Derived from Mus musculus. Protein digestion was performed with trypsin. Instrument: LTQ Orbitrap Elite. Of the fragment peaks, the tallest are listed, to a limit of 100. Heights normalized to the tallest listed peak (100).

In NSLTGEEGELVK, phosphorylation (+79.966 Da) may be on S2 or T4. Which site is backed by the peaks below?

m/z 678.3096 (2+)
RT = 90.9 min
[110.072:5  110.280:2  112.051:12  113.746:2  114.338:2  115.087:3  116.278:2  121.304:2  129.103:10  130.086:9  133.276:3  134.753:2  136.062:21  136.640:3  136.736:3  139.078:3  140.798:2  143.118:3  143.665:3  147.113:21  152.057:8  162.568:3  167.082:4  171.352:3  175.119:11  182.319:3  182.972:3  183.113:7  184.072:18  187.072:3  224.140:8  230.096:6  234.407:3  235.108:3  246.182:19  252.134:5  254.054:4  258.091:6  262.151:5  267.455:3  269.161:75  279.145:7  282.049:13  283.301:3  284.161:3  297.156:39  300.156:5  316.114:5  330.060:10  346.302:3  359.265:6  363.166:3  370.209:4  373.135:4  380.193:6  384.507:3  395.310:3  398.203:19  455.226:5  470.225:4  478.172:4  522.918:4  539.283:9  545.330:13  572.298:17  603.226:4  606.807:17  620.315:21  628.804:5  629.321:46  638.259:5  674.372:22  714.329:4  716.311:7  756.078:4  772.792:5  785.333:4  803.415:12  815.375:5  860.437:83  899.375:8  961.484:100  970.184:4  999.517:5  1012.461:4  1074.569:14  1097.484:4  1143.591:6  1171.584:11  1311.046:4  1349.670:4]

The peptide is NS(ph)LTGEEGELVK, with the modification on S2. With the modification on S2 there is a fit to b2+ at 282.049, y9+ at 961.484 and y10+ at 1074.569; with it on T4 there is not.

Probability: 99%
Interpreted peaks:
y1-H2O+: 129.10
y1-NH3+: 130.09
y1+: 147.11
b2-H3PO4+: 184.07
internal GE: 187.07
y2+: 246.18
a2+: 254.05
b2+: 282.05
b3-H3PO4+: 297.16
internal GEL: 300.16
internal GEE: 316.11
y3+: 359.27
internal GEEG: 373.14
b4-H3PO4+: 398.20
b5-H3PO4+: 455.23
b4-H2O+: 478.17
y5+: 545.33
y11-H3PO4++: 572.30
precursor-H3PO4++: 629.32
y6+: 674.37
y7+: 803.42
y8+: 860.44
b9-H3PO4+: 899.38
y9+: 961.48
b10-H3PO4+: 1012.46
y10+: 1074.57
y11-H3PO4+: 1143.59